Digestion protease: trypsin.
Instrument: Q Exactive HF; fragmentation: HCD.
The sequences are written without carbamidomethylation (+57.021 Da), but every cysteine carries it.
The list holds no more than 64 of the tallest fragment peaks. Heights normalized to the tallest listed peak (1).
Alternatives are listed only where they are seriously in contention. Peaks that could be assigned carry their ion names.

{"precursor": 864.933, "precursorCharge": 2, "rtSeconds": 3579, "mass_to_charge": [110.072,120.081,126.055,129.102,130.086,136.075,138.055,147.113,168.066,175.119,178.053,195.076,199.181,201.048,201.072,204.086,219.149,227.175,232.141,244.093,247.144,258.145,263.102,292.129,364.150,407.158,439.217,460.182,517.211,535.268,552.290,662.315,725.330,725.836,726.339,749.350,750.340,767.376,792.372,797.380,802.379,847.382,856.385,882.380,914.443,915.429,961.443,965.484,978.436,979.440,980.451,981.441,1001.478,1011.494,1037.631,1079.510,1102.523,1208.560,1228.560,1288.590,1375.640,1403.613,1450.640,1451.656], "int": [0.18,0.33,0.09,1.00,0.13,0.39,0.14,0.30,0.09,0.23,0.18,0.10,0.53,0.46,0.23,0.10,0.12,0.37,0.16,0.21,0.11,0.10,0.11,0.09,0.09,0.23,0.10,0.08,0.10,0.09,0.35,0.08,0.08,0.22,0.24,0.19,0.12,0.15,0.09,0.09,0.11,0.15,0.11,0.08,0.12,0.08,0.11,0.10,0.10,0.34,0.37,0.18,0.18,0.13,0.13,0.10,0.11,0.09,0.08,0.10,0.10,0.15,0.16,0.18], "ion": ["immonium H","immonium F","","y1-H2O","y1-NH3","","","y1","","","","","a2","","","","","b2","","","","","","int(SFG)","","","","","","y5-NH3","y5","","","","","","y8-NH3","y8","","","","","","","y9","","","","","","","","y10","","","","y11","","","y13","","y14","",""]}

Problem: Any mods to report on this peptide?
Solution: The answer is no.

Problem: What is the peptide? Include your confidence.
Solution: LIVDGETSFGGTPGNHK
Posterior probability: 99%
Competing matches: none

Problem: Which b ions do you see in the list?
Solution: b2.

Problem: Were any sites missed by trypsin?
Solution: No missed cleavages.

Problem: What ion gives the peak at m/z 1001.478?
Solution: You are looking at y10 at m/z 1001.478, which corresponds to the last 10 residues (SFGGTPGNHK), charge 1+.

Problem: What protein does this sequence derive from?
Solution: Basement membrane-specific heparan sulfate proteoglycan core protein (GEV33_012193, A0A8J6HA11), residues 3431 to 3447.